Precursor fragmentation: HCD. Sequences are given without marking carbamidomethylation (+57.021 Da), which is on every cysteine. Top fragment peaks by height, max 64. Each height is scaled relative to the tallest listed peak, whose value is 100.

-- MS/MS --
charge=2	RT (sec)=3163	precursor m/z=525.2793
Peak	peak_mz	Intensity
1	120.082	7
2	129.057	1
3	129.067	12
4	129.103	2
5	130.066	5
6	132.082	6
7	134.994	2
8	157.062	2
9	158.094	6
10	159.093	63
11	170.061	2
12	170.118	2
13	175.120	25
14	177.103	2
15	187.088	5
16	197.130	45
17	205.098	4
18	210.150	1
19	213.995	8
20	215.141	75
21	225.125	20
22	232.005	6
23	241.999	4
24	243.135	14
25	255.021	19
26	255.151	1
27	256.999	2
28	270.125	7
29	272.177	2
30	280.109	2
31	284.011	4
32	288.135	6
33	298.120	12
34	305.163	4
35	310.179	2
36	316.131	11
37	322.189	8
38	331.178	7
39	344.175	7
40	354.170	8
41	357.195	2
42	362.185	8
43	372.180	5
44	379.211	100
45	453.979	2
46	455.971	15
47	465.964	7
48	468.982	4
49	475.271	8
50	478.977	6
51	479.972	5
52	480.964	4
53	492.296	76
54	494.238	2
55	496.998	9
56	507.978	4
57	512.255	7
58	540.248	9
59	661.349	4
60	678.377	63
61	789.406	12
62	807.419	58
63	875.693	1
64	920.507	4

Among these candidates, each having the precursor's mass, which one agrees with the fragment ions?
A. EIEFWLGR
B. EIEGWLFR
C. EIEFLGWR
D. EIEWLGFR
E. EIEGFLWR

Best fit: D

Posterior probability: 99%
Annotated peaks:
175.12 y1
322.19 y2
379.21 y3
492.30 y4
678.38 y5
807.42 y6
920.51 y7
243.14 b2
372.18 b3
158.09 y1-NH3
305.16 y2-NH3
362.19 y3-NH3
475.27 y4-NH3
661.35 y5-NH3
331.18 y5-NH3++
789.41 y6-H2O
225.13 b2-H2O
354.17 b3-H2O
540.25 b4-H2O
215.14 a2
177.10 GF-CO internal
205.10 GF internal
288.14 EW-CO internal
298.12 EW-H2O internal
316.13 EW internal
357.20 WLG internal
120.08 Imm-F
159.09 Imm-W